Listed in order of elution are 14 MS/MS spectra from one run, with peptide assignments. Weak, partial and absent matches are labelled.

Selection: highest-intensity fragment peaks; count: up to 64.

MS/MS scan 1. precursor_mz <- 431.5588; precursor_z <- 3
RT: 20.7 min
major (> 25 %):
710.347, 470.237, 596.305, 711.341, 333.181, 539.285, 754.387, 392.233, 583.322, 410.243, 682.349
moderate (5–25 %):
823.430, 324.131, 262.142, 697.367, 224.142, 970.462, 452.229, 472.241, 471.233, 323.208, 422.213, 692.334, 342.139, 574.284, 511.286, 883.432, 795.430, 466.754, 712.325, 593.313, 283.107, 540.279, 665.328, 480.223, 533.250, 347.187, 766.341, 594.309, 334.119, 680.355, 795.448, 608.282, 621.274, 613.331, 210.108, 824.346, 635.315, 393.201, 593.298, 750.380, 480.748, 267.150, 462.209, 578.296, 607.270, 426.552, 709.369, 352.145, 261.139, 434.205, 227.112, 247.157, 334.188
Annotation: 262.142 -> y2 +DK | 333.181 -> y3 +A | 470.237 -> y4 +H | 583.322 -> y5 +I | 697.367 -> y6 +N | 754.387 -> y7 +G | 883.432 -> y8 +E | 410.243 -> b4 | 539.285 -> b5 +E | 596.305 -> b6 +G | 710.347 -> b7 +N | 823.430 -> b8 +I | 480.748 -> b9²⁺ +H | 452.229 -> y4-H2O | 227.112 -> y4-NH3²⁺ | 574.284 -> y11-NH3²⁺ | 224.142 -> b2-H2O | 323.208 -> b3-H2O | 392.233 -> b4-H2O | 578.296 -> b6-H2O | 692.334 -> b7-H2O | 472.241 -> b9-NH3²⁺ | 511.286 -> a5 | 324.131 -> internal-HAD | 422.213 -> internal-GNIH
Matches: {"QLVS(-h2o)EGNIHADK": 0.30}

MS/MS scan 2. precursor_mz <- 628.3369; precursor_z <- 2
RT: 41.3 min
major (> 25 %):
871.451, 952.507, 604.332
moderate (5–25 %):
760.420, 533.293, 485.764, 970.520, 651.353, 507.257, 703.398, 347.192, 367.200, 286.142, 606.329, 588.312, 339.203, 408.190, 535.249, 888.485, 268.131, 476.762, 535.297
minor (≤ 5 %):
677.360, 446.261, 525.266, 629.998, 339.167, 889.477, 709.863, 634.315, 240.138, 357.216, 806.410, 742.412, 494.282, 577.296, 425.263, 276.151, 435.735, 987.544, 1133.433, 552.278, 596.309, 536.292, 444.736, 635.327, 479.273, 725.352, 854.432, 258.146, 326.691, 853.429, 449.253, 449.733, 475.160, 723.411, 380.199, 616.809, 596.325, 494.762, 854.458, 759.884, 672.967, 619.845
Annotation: no assignments
Matches: unidentified

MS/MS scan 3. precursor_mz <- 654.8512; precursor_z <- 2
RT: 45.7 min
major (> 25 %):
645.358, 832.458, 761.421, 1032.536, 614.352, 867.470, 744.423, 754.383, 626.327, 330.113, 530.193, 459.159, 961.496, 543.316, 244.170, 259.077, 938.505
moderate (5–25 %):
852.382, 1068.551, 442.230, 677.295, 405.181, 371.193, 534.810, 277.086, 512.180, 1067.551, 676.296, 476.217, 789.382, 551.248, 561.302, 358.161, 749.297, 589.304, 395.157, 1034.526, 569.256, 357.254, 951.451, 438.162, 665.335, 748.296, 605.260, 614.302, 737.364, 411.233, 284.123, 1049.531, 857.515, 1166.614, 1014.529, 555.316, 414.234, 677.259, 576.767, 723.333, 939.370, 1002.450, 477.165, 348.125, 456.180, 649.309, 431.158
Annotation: 411.233 -> y4 | 626.327 -> y6 +SQ | 754.383 -> y7 +Q | 867.470 -> y8 +L | 938.505 -> y9 +A | 1067.551 -> y10 +E | 1166.614 -> y11 +V | 371.193 -> b4 | 442.230 -> b5 +A | 555.316 -> b6 +L | 737.364 -> y7-NH3 | 1049.531 -> y10-H2O | 414.234 -> a5
Matches: {"AAVEALQSQALHA": 0.99}
Mass error: +3.4 ppm | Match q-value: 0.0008 | Cleavage: one end was not made by the enzyme

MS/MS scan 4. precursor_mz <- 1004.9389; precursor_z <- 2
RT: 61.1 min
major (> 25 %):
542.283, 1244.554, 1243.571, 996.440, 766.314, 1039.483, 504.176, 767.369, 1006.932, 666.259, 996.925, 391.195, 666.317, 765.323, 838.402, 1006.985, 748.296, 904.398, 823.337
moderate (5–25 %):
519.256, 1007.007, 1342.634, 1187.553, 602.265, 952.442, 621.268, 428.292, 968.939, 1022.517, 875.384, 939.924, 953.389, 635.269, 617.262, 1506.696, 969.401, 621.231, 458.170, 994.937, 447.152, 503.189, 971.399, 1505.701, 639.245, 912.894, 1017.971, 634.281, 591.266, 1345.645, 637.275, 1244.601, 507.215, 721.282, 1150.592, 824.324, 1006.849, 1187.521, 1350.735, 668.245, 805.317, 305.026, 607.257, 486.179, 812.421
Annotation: 391.195 -> y3 +SER | 519.256 -> y4 +Q | 666.317 -> y5 +F | 767.369 -> y6 +T | 838.402 -> y7 +A | 952.442 -> y8 +N | 1039.483 -> y9 +S | 1243.571 -> y11 +GF | 1342.634 -> y12 +V | 1505.701 -> y13 +Y | 503.189 -> b5 | 666.259 -> b6 +Y | 765.323 -> b7 +V | 969.401 -> b9 +GF | 748.296 -> b7-NH3 | 805.317 -> b8-NH3 | 1506.696 -> y13+i
Matches: {"MAGNEYVGFSNATFQSER with an M+1 precursor": 0.45, "MAGN(deam)EYVGFSNATFQSER": 0.40}

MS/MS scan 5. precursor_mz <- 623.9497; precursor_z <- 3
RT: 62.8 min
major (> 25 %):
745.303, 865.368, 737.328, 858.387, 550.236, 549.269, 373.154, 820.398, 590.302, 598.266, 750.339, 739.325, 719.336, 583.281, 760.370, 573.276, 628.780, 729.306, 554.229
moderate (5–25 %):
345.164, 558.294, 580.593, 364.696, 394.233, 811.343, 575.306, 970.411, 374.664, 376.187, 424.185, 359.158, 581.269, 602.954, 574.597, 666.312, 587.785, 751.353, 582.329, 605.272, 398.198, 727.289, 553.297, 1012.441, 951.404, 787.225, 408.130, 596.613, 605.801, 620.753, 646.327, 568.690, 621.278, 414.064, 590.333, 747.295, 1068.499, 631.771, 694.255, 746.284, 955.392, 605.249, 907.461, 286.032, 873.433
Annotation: 376.187 -> y3 +NN(deam)K | 550.236 -> y4 +C(pam) | 750.339 -> y6 +SI | 865.368 -> y7 +D | 1012.441 -> y8 +F | 598.266 -> b5 | 745.303 -> b6 +M(ox) | 373.154 -> b6²⁺ | 858.387 -> b7 +L | 359.158 -> y3-NH3 | 424.185 -> y7-H2O²⁺ | 727.289 -> b6-H2O
Matches: {"MHESLM(ox)LFDSIC(pam)NN(deam)K": 0.65, "MHESLM(ox)LFDSIC(pam)N(deam)NK": 0.25}

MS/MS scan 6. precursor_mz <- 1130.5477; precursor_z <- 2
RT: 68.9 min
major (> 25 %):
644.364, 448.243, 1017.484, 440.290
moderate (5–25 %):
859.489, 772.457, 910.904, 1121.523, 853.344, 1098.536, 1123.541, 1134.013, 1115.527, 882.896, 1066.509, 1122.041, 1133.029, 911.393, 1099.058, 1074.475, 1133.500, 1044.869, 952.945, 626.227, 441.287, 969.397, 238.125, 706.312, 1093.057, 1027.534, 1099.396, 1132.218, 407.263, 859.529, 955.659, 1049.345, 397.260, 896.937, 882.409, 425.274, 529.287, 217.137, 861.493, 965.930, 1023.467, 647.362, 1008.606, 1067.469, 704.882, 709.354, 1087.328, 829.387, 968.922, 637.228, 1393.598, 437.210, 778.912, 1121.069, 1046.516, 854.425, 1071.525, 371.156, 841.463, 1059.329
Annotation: 448.243 -> y4 | 644.364 -> y6 +PV | 772.457 -> y7 +K | 859.489 -> y8 +S | 910.904 -> y16²⁺ | 1066.509 -> y19²⁺ +VLV | 440.290 -> b5 | 706.312 -> b7 +C(triox)D | 853.344 -> b8 +M(ox) | 529.287 -> y5-H2O | 841.463 -> y8-H2O | 1121.523 -> precursor-H2O²⁺ | 1122.041 -> precursor-NH3²⁺
Matches: {"GAVLVC(triox)DM(ox)SSNFLSKPVDVSK": 0.40}

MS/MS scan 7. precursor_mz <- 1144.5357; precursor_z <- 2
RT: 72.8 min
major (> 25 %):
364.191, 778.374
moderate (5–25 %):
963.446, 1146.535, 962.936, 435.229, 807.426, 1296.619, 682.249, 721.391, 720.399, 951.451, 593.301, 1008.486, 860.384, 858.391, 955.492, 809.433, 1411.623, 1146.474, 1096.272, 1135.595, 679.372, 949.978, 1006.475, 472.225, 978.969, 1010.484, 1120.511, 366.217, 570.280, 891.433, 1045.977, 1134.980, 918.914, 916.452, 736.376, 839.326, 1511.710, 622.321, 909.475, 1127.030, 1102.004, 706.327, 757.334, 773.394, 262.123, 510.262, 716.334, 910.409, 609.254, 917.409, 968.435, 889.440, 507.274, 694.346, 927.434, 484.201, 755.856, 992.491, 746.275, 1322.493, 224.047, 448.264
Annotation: 364.191 -> y3 +PTF | 435.229 -> y4 +A | 593.301 -> y6 +SA | 778.374 -> y8 +GQ | 1120.511 -> y11 +QDV | 951.451 -> y18²⁺ | 968.435 -> b9 | 1296.619 -> b12 +SLQ | 1411.623 -> b13 +D | 706.327 -> b13²⁺ | 755.856 -> b14²⁺ +V | 927.434 -> b18²⁺ | 962.936 -> b19²⁺ +A | 484.201 -> b5-H2O | 918.914 -> b18-NH3²⁺ | 963.446 -> b19²⁺+i
Matches: {"GISEDSHLESLQDVGQSAAPTF": 0.90}
Mass error: -1.6 ppm | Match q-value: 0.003 | Cleavage: one end was not made by the enzyme

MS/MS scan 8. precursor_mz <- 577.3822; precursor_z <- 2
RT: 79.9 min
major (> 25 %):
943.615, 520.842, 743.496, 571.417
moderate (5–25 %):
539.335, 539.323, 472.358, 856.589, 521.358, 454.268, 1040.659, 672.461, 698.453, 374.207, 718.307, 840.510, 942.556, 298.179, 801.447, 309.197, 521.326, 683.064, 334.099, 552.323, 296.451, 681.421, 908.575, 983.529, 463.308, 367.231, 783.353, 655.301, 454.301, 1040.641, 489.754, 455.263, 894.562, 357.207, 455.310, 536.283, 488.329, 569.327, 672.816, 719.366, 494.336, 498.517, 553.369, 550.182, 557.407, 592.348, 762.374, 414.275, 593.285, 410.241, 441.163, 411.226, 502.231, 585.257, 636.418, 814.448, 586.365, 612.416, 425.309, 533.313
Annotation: 472.358 -> y4 | 571.417 -> y5 +V | 672.461 -> y6 +T | 743.496 -> y7 +A | 856.589 -> y8 +L | 943.615 -> y9 +S | 1040.659 -> y10 +P | 520.842 -> y10²⁺ | 298.179 -> b3 +IPS | 908.575 -> b9 | 463.308 -> y9-H2O²⁺ | 425.309 -> internal-VILV | 569.327 -> internal-PSLATV
Matches: {"IPSLATVILVK": 0.99}
Mass error: +1.4 ppm | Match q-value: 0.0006 | Cleavage: one end was not made by the enzyme

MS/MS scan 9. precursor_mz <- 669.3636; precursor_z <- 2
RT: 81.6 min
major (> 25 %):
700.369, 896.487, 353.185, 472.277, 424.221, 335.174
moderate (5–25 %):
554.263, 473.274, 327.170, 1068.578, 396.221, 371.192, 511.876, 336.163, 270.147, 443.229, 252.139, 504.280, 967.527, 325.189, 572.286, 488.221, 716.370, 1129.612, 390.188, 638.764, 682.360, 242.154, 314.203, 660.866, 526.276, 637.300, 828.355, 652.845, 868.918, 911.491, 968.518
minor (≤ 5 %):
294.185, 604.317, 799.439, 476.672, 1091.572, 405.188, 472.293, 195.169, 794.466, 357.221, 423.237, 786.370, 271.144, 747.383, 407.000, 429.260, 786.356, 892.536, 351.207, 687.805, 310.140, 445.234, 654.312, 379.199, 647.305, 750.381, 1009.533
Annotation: 472.277 -> y4 | 700.369 -> y6 +PM | 799.439 -> y7 +V | 896.487 -> y8 +P | 967.527 -> y9 +A | 1068.578 -> y10 +T | 270.147 -> b2 +(fo)-LQ | 371.192 -> b3 +T | 682.360 -> y6-H2O | 526.276 -> y10-NH3²⁺ | 353.185 -> b3-H2O | 424.221 -> b4-H2O | 554.263 -> internal-PMPDL | 637.300 -> internal-PVPMPD
Matches: {"(fo)-LQTAPVPMPDLK": 0.90}
Mass error: +4.9 ppm | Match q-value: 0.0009

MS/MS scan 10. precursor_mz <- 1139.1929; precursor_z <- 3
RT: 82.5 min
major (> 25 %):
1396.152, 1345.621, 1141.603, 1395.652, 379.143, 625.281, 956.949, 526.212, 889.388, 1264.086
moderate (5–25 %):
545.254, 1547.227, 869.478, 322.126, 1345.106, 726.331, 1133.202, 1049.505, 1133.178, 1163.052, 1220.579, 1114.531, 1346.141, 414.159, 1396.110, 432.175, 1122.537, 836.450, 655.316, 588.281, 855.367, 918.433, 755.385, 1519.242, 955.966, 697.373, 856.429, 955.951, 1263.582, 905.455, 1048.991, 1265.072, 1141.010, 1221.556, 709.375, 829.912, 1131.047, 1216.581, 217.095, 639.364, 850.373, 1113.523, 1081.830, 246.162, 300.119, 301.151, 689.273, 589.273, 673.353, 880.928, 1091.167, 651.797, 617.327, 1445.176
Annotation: 1048.991 -> y21²⁺ | 1113.523 -> y22²⁺ +E | 1163.052 -> y23²⁺ +V | 1263.582 -> y25²⁺ +SN | 1345.106 -> y26²⁺ +Y | 1395.652 -> y27²⁺ +T | 1445.176 -> y28²⁺ +V | 1547.227 -> y30²⁺ +GF | 322.126 -> b2 +C(pam)F | 379.143 -> b3 +G | 526.212 -> b4 +F | 625.281 -> b5 +V | 726.331 -> b6 +T | 889.388 -> b7 +Y | 1133.178 -> precursor-NH3³⁺ | 301.151 -> internal-SNV | 1264.086 -> y25²⁺+i | 1396.152 -> y27²⁺+i
Matches: {"C(pam)FGFVTYSNVEEADAAMAASPHAVDGNTVELK with an M+1 precursor": 0.50, "C(pam)FGFVTYSN(deam)VEEADAAMAASPHAVDGNTVELK": 0.35}

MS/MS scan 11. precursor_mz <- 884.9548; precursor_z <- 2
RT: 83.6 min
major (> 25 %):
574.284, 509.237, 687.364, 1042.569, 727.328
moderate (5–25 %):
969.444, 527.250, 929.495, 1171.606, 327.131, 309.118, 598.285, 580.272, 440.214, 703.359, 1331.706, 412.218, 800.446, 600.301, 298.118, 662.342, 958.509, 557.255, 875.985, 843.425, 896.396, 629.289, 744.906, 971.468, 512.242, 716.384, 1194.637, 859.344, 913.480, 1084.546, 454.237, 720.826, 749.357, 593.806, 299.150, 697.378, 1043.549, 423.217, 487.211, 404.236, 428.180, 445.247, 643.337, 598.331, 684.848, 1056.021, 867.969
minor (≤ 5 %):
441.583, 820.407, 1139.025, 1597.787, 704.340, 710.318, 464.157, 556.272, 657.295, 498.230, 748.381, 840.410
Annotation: 574.284 -> y5 | 687.364 -> y6 +L | 800.446 -> y7 +L | 929.495 -> y8 +E | 1042.569 -> y9 +I | 1171.606 -> y10 +E | 327.131 -> b3 +(pyro)-ESQ | 440.214 -> b4 +I | 527.250 -> b5 +S | 598.285 -> b6 +A | 727.328 -> b7 +E | 840.410 -> b8 +I | 969.444 -> b9 +E | 556.272 -> y5-H2O | 557.255 -> y5-NH3 | 309.118 -> b3-H2O | 509.237 -> b5-H2O | 580.272 -> b6-H2O | 412.218 -> a4 | 428.180 -> internal-PTND
Matches: {"(pyro)-ESQISAEIELLPTNDK": 0.75}

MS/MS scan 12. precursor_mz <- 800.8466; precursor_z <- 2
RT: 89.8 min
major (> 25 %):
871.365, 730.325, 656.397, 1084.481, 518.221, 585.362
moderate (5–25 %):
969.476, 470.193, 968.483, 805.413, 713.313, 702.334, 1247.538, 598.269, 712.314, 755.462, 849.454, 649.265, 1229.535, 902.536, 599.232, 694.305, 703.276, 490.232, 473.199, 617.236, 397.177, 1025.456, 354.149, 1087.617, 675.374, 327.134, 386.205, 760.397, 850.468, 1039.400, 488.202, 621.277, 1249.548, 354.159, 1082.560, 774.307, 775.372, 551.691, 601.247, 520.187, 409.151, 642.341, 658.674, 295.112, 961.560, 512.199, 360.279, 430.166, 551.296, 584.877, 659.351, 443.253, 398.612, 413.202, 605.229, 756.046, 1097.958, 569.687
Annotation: 354.149 -> y3 +MGF | 703.276 -> y6 +EGY | 774.307 -> y7 +A | 871.365 -> y8 +P | 617.236 -> b6 | 730.325 -> b7 +L | 1084.481 -> b11 | 1247.538 -> b12 +Y | 397.177 -> b4-H2O | 512.199 -> b5-H2O | 599.232 -> b6-H2O | 712.314 -> b7-H2O | 1229.535 -> b12-H2O | 702.334 -> a7 | 409.151 -> internal-GYMG | 413.202 -> internal-DSLP | 518.221 -> internal-PAEGY | 649.265 -> internal-PAEGYM
Matches: {"ELGDDSLPAEGYMGF": 0.90}
Mass error: +1.5 ppm | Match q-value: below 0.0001 | Cleavage: one end was not made by the enzyme

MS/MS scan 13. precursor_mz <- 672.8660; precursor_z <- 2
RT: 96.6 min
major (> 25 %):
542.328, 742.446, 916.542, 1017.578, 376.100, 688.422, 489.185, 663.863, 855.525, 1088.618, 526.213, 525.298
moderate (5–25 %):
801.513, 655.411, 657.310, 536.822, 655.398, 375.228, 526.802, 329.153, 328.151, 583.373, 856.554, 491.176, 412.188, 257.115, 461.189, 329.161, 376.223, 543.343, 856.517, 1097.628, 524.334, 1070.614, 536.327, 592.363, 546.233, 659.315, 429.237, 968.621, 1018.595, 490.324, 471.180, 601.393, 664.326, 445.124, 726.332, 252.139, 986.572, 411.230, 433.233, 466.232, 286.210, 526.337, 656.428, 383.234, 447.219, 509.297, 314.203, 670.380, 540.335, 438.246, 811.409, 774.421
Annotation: 375.228 -> y3 +EVK | 601.393 -> y5 +LI | 688.422 -> y6 +S | 801.513 -> y7 +L | 916.542 -> y8 +D | 1017.578 -> y9 +T | 509.297 -> y9²⁺ | 1088.618 -> y10 +A | 257.115 -> b2 +(fo)-DL | 328.151 -> b3 +A | 657.310 -> b6 +TDL | 583.373 -> y5-H2O | 1070.614 -> y10-H2O | 526.213 -> b5-H2O | 726.332 -> b7-H2O | 663.863 -> precursor-H2O²⁺ | 429.237 -> internal-DLSL
Matches: {"(fo)-DLATDLSLIEVK": 0.80}

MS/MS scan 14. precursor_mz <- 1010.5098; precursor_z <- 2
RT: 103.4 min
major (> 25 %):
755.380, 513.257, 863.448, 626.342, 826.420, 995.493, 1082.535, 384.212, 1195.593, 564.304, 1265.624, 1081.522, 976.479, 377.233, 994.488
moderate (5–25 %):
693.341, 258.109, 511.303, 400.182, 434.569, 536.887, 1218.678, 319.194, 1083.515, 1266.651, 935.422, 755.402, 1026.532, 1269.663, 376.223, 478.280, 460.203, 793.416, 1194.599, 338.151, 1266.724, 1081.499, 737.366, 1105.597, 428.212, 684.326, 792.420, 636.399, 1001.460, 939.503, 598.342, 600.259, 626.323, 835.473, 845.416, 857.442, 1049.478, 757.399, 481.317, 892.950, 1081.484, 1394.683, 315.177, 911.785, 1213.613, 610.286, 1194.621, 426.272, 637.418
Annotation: 319.194 -> y3 +TAK | 376.223 -> y4 +G | 564.304 -> y6 +ST | 693.341 -> y7 +E | 792.420 -> y8 +V | 863.448 -> y9 +A | 994.488 -> y10 +M | 1081.522 -> y11 +S | 1194.599 -> y12 +L | 1265.624 -> y13 +A | 1394.683 -> y14 +E | 384.212 -> b3 +(fo)-ELL | 513.257 -> b4 +E | 626.342 -> b5 +L | 755.380 -> b6 +E | 826.420 -> b7 +A | 939.503 -> b8 +L | 1026.532 -> b9 +S | 976.479 -> y10-H2O | 737.366 -> b6-H2O | 598.342 -> a5
Matches: {"(fo)-ELLELEALSMAVESTGTAK": 0.90}
Mass error: -1.6 ppm | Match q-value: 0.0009

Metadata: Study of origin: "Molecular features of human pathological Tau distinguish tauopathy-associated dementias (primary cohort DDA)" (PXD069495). The sample was obtained from Homo sapiens. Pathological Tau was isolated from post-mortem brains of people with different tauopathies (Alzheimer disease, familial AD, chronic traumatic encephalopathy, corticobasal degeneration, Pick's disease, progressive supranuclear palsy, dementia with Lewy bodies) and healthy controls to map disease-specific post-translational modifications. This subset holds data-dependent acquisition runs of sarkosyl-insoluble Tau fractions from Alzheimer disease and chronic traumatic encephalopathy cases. Cortex homogenised, sarkosyl-insoluble fraction isolated by ultracentrifugation, FASP trypsin digestion with acrylamide alkylation, C18 desalting; nanoElute C18 90 min gradient on timsTOF Pro in DDA-PASEF mode. Conditions of this sample: material: cerebral cortex; clinical group: chronic traumatic encephalopathy; extract: sarkosyl-insoluble fraction. The digesting enzyme was trypsin. Data acquired on timsTOF Pro.